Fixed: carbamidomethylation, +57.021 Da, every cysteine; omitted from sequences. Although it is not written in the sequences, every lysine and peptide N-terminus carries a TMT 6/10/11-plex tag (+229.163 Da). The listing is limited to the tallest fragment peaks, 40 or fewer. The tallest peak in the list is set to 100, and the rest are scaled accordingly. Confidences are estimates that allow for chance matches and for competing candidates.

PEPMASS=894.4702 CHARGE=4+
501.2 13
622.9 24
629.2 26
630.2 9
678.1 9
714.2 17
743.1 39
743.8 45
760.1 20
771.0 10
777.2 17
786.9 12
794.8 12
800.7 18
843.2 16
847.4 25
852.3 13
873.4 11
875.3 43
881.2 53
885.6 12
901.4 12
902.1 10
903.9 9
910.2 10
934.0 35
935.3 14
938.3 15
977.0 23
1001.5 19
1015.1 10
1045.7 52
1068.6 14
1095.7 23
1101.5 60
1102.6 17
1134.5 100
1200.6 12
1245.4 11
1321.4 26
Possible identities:
* EELISTLQTQLSQTQAEQAAQLSSMQQVVR | fairly high, 90%
Modified residues: only the fixed ones
Mass error: +0.2 ppm
Bonds covered: 9 of 29
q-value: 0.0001
Protein's organism: Mus musculus
Order taken from the database: E1-I4, S5-L11, S12-Q13, T14-A20, Q21-L22, Q27-R30
Annotation: y4 (501.2); y5 (629.2); y5 M+1 (630.2); b4 (714.2); y6-NH3 or b11++ (743.1); y6 (760.1); y7 (847.4); y8 (934.0); y17++ (938.3); y19++ (1045.7); b20++ (1200.6); b22++ (1321.4)

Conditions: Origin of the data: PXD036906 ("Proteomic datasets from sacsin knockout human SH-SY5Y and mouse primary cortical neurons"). Origin (species): Mus musculus. Peptides were produced with trypsin as the protease. Fragmented by CID. MS2 resolution: low (0.5 m/z tolerance).